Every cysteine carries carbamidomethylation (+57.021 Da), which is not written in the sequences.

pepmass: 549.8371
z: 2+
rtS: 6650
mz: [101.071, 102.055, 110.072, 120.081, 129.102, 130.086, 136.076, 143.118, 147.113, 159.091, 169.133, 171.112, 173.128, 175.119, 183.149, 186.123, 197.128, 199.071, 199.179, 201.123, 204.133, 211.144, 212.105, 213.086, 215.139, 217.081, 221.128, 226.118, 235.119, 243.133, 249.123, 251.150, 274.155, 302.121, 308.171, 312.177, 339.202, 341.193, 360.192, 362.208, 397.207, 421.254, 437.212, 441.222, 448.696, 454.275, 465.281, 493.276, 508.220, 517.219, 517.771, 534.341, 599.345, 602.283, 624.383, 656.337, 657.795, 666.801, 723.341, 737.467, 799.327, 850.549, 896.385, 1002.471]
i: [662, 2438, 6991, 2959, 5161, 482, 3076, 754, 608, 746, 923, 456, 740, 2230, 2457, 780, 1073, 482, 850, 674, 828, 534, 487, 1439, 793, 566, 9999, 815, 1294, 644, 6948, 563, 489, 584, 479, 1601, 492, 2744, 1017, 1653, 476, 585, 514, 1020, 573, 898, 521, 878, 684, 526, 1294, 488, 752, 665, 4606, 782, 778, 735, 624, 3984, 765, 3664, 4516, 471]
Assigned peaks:
147.113: y1
204.133: y2
341.193: y3
454.275: y4
624.383: y6
737.467: y7
850.549: y8
249.123: b2
362.208: b3
129.102: y1-18
130.086: y1-17
186.123: y2-18
221.128: a2
143.118: int. LG-28
171.112: int. LG
251.150: int. LH
308.171: int. LHG
421.254: int. GLLH
110.072: immonium H
120.081: immonium F
Best hit: TFLLGLLHGK [high]
Modifications: none
Elemental formula: C53H87N13O12
Calculated mass: 1097.6597 Da
Precursor mass error: -0.1 ppm
Share of listed intensity explained: 56%
Bonds covered: 7 of 9
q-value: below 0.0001
Source protein: Sodium channel protein type 4 subunit alpha (Scn4a, Q9ER60)
Taxon: Mus musculus
Precursor neutral mass: 1097.660 Da
Stretches of unproven order: T1-F2, G5-L6

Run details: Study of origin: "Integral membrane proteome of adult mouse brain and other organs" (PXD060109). organism=Mus musculus. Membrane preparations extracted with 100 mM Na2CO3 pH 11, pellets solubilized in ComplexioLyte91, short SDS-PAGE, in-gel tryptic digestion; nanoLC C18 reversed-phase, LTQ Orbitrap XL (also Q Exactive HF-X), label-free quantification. The sample: genotype: wild type; material: skeletal muscle; extract: integral membrane fraction (carbonate-extracted); time: adult. The protease used was trypsin.